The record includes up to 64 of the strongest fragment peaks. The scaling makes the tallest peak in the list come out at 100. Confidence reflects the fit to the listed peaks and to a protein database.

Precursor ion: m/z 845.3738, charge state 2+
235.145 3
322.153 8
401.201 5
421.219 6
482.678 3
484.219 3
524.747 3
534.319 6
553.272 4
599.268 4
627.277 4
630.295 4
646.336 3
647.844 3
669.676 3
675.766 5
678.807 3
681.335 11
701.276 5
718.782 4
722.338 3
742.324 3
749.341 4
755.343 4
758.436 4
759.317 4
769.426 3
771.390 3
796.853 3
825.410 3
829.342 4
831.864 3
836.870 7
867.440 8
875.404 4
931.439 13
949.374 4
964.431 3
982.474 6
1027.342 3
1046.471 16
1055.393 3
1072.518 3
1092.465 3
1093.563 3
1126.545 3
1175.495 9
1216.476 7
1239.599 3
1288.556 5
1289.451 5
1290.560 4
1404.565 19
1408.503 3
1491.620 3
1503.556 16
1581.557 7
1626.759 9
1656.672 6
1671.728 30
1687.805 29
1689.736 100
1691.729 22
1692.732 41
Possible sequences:
- VSVDNEDSYM(ox)LVM(ox)R (prob. 99%)
Modified residues: oxidation on M10 and oxidation on M13
Chemical formula: C69H112N18O27S2
Matched intensity: 39%
Bond coverage: 8 of 13
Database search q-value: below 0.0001
Protein: Phosphatidylinositol 5-phosphate 4-kinase type-2 gamma (PIP4K2C, Q8TBX8)
Taxon: Homo sapiens
Observed mass: 1688.733 Da
Annotated peaks: 322.153 (y2) | 401.201 (b4) | 421.219 (y3) | 681.335 (y5) | 759.317 (b7) | 836.870 (parent-NH3^2) | 867.440 (y7-CH4SO) | 931.439 (y7) | 1046.471 (y8) | 1175.495 (y9) | 1404.565 (y11) | 1689.736 (parent)

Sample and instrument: Taxon: Homo sapiens. Conditions of this sample: material: esophageal biopsy. Proteolysis: trypsin. The peptides were measured on timsTOF Pro 2.